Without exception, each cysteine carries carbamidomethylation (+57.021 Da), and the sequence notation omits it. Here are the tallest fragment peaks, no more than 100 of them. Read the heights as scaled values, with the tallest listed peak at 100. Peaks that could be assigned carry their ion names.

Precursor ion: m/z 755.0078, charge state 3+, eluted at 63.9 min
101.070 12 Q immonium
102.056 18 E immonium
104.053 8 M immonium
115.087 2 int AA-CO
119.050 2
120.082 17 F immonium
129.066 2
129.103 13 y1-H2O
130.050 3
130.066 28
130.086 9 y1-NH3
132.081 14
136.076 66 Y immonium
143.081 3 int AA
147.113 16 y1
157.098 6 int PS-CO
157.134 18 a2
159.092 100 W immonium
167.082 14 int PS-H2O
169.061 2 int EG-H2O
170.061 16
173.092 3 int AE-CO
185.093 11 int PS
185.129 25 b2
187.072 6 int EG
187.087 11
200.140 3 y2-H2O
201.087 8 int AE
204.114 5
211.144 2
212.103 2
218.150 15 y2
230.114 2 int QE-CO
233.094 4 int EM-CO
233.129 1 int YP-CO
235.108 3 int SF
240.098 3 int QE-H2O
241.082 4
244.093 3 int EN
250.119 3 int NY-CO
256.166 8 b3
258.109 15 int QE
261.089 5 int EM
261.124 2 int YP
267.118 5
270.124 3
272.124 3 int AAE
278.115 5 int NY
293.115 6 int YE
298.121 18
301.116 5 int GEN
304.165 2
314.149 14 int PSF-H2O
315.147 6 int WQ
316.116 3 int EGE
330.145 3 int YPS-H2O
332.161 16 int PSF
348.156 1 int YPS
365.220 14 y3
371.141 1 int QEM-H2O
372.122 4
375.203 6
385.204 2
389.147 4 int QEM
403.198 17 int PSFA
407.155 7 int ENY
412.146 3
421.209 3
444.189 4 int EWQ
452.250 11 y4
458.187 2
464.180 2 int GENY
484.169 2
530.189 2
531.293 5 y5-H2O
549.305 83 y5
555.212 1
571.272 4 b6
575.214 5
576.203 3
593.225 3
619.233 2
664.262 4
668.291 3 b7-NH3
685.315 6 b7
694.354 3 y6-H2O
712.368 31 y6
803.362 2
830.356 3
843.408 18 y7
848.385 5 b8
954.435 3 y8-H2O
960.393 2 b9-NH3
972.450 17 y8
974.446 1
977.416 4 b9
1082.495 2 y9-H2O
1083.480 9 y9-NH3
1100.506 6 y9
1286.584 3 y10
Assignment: LAAEGENYEWQEMYPSFAK (prob. 0.99)
Mods: none
Formula: C103H143N23O33S
Intensity explained: 82%
Bonds covered: 15 of 18
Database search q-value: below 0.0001
From protein: Rubrerythrin (rbr, A0A0B7GXI4)
Order taken from the database: L1-A2, E4-E6

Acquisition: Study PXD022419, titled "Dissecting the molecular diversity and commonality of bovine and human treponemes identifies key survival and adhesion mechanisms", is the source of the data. The sample: material: cell pellet. Proteins were proteolysed with trypsin. Acquisition instrument: Q Exactive.